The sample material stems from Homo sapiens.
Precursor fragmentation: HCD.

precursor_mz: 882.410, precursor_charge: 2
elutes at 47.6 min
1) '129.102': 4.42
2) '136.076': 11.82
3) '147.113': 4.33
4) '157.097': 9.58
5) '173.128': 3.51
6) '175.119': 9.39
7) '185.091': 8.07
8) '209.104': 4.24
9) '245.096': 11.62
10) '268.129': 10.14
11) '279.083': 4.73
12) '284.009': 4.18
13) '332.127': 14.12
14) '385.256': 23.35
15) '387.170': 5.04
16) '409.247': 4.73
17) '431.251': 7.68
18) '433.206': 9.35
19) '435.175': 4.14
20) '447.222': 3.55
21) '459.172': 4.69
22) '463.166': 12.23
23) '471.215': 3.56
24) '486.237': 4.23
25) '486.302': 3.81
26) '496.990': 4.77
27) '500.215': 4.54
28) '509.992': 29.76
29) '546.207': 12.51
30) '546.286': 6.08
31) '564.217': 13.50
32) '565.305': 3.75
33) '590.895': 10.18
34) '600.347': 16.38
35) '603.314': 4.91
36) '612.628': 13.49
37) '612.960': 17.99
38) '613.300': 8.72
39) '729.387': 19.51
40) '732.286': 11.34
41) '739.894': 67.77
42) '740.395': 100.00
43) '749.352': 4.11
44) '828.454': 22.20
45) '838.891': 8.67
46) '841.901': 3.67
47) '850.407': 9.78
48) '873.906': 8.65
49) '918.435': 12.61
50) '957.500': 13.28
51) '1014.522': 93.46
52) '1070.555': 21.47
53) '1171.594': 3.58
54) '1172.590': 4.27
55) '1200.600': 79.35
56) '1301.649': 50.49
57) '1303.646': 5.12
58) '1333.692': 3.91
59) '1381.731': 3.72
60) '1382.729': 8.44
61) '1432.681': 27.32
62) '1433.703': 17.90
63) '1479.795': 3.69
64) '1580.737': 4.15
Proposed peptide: SPM[Oxidation]MTWGEVENTPLR
Confidence: 99%
Modifications: oxidation on M3; Elemental formula: C75H118N20O25S2; Share of listed intensity explained: 52%; Protein match: Splicing factor ESS-2 homolog (ESS2, Q96DF8); Protein positions: 313-327; Organism: Homo sapiens
Marked peaks: 157.097 a2 | 175.119 y1 | 185.091 b2 | 245.096 int PM[Oxidation] | 268.129 b3-CH4SO | 279.083 int M[Oxidation]M | 332.127 b3 | 385.256 y3 | 435.175 a4 | 463.166 b4 | 486.302 y4 | 500.215 b5-CH4SO | 546.207 b5-H2O | 564.217 b5 | 600.347 y5 | 729.387 y6 | 732.286 b6-H2O | 828.454 y7 | 838.891 y14++ | 850.407 parent-CH4SO++ | 957.500 y8 | 1014.522 y9 | 1200.600 y10 | 1301.649 y11 | 1432.681 y12